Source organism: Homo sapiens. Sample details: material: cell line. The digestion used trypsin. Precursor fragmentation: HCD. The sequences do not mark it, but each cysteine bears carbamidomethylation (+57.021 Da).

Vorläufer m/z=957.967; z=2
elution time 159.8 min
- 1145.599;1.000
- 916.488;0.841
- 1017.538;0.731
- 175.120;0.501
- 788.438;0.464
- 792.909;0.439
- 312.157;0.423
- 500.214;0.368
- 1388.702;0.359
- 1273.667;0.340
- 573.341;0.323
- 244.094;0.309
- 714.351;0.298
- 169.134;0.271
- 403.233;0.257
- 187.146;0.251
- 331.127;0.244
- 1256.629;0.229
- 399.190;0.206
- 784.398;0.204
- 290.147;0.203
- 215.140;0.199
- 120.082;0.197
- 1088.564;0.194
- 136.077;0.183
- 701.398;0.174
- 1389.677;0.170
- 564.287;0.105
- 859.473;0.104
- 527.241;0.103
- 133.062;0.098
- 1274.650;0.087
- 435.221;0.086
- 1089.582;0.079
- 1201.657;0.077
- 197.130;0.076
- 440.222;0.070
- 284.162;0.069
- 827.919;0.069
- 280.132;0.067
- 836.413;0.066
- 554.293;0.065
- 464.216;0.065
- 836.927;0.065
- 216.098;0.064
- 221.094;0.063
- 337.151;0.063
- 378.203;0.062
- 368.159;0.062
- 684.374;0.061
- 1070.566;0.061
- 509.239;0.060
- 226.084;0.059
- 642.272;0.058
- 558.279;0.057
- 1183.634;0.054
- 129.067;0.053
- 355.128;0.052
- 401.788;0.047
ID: N[+0.9840]QSPVDQGATGASQGLLDR
Confidence in the match: favoured
Runners-up: NQ[+0.9840]SPVDQGATGASQGLLDR (outside chance)
Localization is not certain.
Taxon: Homo sapiens
Precursor neutral mass: 1913.919 Da
Annotation for the leading candidate:
| m/z | ion |
|---|---|
| 129.067 | int GA |
| 169.134 | int PV-CO |
| 175.120 | y1 |
| 197.130 | int PV |
| 216.098 | a2 |
| 226.084 | b2-H2O |
| 244.094 | b2 |
| 284.162 | int SPV |
| 290.147 | y2 |
| 312.157 | int PVD |
| 331.127 | b3 |
| 399.190 | int SPVD |
| 403.233 | y3 |
| 509.239 | b5-H2O |
| 527.241 | b5 |
| 564.287 | y12-H2O(2+) |
| 573.341 | y5 |
| 642.272 | b6 |
| 684.374 | y6-NH3 |
| 701.398 | y6 |
| 784.398 | y16-NH3(2+) |
| 788.438 | y7 |
| 792.909 | y16(2+) |
| 827.919 | y17-NH3(2+) |
| 836.413 | y17(2+) |
| 859.473 | y8 |
| 916.488 | y9 |
| 1017.538 | y10 |
| 1070.566 | y11-H2O |
| 1088.564 | y11 |
| 1145.599 | y12 |
| 1256.629 | y13-NH3 |
| 1273.667 | y13 |
| 1388.702 | y14 |